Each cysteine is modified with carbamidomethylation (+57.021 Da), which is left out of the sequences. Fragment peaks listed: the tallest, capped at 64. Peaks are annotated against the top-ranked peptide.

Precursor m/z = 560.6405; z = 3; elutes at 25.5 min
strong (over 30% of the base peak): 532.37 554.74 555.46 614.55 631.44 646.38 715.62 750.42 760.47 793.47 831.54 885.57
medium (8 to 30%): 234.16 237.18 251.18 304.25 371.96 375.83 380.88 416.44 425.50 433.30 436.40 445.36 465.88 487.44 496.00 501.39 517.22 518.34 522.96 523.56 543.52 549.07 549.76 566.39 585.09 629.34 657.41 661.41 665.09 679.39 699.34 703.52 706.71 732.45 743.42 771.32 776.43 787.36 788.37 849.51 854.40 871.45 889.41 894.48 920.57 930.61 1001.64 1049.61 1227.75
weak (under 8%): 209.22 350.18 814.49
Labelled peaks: 251.18 [b2], 375.83 [b7²⁺], 380.88 [y6²⁺], 416.44 [y7²⁺ or b8-H2O²⁺], 425.50 [b8²⁺], 465.88 [y8²⁺], 501.39 [y9²⁺ or y4-NH3], 518.34 [y4], 532.37 [b5-H2O], 554.74 [parent-H2O³⁺], 614.55 [y11²⁺], 631.44 [y5], 661.41 [b6-H2O], 665.09 [y12²⁺], 679.39 [b6], 715.62 [y13²⁺], 732.45 [b7-H2O], 743.42 [y6-NH3], 750.42 [b7], 760.47 [y6], 814.49 [y7-NH3], 831.54 [y7], 849.51 [b8], 920.57 [b9], 930.61 [y8], 1001.64 [y9], 1049.61 [b10], 1227.75 [y11]
Candidate: LHTTPEAVAELNTRK
Estimated confidence: high
PTMs: none | Calculated monoisotopic mass: 1678.9002 Da | Bonds covered: 9 of 14 | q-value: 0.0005 | Observed mass: 1678.900 Da | Stretches of unproven order: L1-H2, P5-E6, N12-K15

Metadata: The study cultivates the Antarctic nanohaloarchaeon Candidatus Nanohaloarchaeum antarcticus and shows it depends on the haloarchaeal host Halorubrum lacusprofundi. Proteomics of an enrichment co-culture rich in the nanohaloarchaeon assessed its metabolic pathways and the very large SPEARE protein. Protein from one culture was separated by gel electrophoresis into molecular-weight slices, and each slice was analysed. Sample details: run type: fraction series; organism: Candidatus Nanohaloarchaeum antarcticus with Halorubrum lacusprofundi (enrichment co-culture); material: cells (whole cell protein extract); extract: SDS-PAGE gel slice, in-gel trypsin digest; fraction: gel slice 175-315 kDa. Digest: trypsin. Instrument used: Orbitrap Fusion Lumos. Fragment masses are of low resolution, good to about 0.5 m/z.